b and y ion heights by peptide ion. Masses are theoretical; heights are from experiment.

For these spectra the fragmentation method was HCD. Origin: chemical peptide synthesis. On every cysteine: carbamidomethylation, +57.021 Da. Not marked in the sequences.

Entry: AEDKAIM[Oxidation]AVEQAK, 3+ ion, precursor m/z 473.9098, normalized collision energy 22
147.113:1 (y1)
201.087:22 (b2)
218.150:1 (y2)
287.663:3 (y5(2+))
316.114:2 (b3)
323.182:1 (y6(2+))
346.208:2 (y3)
388.186:21 (b7(2+))
396.700:10 (y7(2+))
423.705:8 (b8(2+))
444.209:1 (b4)
453.242:4 (y8(2+))
473.239:3 (b9(2+))
475.251:21 (y4)
515.246:3 (b5)
552.808:5 (y10(2+))
574.320:14 (y5)
610.321:100 (y11(2+))
628.330:11 (b6)
645.357:37 (y6)
674.842:26 (y12(2+))
775.365:3 (b7)
792.392:4 (y7)
846.403:8 (b8)
905.476:2 (y8)
976.513:2 (y9)

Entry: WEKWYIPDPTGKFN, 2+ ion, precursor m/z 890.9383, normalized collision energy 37
133.061:17 (y1)
280.129:15 (y2)
316.129:42 (b2)
408.224:19 (y3)
444.224:29 (b3)
465.246:25 (y4)
566.293:10 (y5)
630.303:47 (b4)
663.346:100 (y6)
793.367:20 (b5)
875.426:58 (y8)
906.451:13 (b6)
988.510:14 (y9)

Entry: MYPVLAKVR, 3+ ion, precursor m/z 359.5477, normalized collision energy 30
175.119:26 (y1)
201.645:1 (y3(2+))
237.163:1 (y4(2+))
274.187:8 (y2)
293.705:7 (y5(2+))
295.111:2 (b2)
343.240:10 (y6(2+))
391.766:41 (y7(2+))
402.282:13 (y3)
473.319:42 (y4)
586.404:100 (y5)
685.472:41 (y6)
782.525:8 (y7)

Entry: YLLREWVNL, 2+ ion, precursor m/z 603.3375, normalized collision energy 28
132.102:11 (y1)
246.145:44 (y2)
277.155:18 (b2)
345.213:5 (y3)
431.235:9 (b6(2+))
480.769:8 (b7(2+))
537.790:9 (b8(2+))
546.340:7 (b4)
675.382:7 (b5)
816.436:8 (y6)
861.462:33 (b6)
929.520:35 (y7)
960.530:100 (b7)
1042.604:5 (y8)
1074.573:27 (b8)

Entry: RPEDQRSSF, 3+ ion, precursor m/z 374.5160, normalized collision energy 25
166.086:45 (y1)
253.118:8 (y2)
254.161:52 (b2)
340.150:2 (y3)
383.204:15 (b3)
391.699:24 (b6(2+))
435.215:16 (b7(2+))
478.731:100 (b8(2+))
496.251:22 (y4)
498.231:34 (b4)
624.310:9 (y5)
626.289:2 (b5)
739.337:4 (y6)

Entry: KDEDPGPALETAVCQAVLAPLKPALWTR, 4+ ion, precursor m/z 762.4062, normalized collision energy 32
175.119:4 (y1)
244.129:3 (b2)
276.167:2 (y2)
321.640:2 (b6(2+))
370.167:18 (b7(2+))
372.214:3 (y6(2+))
373.172:4 (b3)
405.685:16 (b8(2+))
436.261:12 (y7(2+))
462.227:14 (b9(2+))
488.199:32 (b4)
526.748:14 (b10(2+))
541.329:32 (y9(2+))
575.330:13 (y4)
576.848:27 (y10(2+))
577.272:16 (b11(2+))
585.251:2 (b5)
608.350:1 (y16(3+))
612.791:9 (b12(2+))
633.390:17 (y11(2+))
642.273:44 (b6)
646.367:3 (y5)
662.325:6 (b13(2+))
665.712:1 (y18(3+))
682.924:26 (y12(2+))
718.443:38 (y13(2+))
739.326:2 (b7)
743.420:71 (y6)
782.472:32 (y14(2+))
806.370:2 (b15(2+))
810.363:72 (b8)
841.888:4 (b16(2+))
862.487:85 (y15(2+))
871.515:10 (y7)
912.022:51 (y16(2+))
923.447:32 (b9)
947.540:24 (y17(2+))
984.599:4 (y8)
998.064:27 (y18(2+))
1052.490:20 (b10)
1062.585:16 (y19(2+))
1081.652:100 (y9)
1119.127:3 (y20(2+))
1152.689:39 (y10)
1224.574:19 (b12)
1265.773:33 (y11)
1323.643:8 (b13)
1364.841:9 (y12)
1435.878:6 (y13)
1563.937:2 (y14)

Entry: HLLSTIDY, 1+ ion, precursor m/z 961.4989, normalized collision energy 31
182.081:2 (y1)
251.150:100 (b2)
297.108:4 (y2)
364.234:36 (b3)
410.192:2 (y3)
451.266:11 (b4)
511.240:1 (y4)
552.314:13 (b5)
665.398:8 (b6)
780.425:16 (b7)